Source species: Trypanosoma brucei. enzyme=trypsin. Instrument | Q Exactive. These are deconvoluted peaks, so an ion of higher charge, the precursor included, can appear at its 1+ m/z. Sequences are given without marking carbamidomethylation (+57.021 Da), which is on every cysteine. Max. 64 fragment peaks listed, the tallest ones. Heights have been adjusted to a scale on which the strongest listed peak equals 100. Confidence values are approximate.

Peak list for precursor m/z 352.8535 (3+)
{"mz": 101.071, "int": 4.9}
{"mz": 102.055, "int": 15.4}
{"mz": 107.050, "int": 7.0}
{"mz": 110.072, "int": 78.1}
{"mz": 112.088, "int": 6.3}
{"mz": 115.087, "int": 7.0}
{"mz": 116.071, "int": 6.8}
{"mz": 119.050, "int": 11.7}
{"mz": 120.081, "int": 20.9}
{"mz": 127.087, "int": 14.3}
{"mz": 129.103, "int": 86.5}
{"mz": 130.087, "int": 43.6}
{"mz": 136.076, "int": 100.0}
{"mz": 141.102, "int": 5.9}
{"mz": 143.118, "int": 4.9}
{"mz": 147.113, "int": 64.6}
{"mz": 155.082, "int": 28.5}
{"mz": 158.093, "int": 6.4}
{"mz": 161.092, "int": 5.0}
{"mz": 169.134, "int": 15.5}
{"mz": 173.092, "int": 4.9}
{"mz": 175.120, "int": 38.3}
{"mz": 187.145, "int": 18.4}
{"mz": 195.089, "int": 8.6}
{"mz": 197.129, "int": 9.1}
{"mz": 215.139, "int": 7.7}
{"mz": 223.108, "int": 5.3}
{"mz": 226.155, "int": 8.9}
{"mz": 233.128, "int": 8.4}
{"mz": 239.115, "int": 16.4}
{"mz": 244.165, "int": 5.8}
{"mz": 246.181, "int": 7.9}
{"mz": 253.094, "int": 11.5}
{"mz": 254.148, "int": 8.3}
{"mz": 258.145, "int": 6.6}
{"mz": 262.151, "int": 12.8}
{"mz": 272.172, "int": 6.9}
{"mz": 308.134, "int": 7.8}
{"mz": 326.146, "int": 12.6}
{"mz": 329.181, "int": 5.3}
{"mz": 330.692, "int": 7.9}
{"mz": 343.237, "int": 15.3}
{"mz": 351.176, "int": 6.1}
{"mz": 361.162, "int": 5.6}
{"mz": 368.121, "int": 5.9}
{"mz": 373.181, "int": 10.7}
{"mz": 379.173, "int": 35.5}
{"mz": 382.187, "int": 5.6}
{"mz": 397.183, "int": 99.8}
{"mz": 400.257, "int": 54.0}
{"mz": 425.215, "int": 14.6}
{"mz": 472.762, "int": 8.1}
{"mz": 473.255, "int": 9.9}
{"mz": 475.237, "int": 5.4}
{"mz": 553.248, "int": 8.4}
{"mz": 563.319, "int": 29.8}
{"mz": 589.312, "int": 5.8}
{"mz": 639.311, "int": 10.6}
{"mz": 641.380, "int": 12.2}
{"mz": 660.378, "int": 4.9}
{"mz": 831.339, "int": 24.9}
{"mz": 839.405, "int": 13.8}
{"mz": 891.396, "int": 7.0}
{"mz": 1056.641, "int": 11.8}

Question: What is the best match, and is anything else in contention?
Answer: HTSAPYGPVK (99%)

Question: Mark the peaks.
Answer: immonium Y (136.076); b4+ (397.183); y1-H2O+ (129.103); immonium H (110.072); y1+ (147.113); y4+ (400.257); y1-NH3+ (130.087); b4-H2O+ (379.173); y5+ (563.319); int GP (155.082); b2+ (239.115); int PV-CO (169.134); y3+ (343.237); int GP-CO (127.087); b3+ (326.146); int PV (197.129); int GPV (254.148); y6++ (330.692); y2+ (246.181); b3-H2O+ (308.134); y6+ (660.378)

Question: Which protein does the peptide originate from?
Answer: Amastin (Tb11.02.5540, Q384Q1), residues 31 to 40.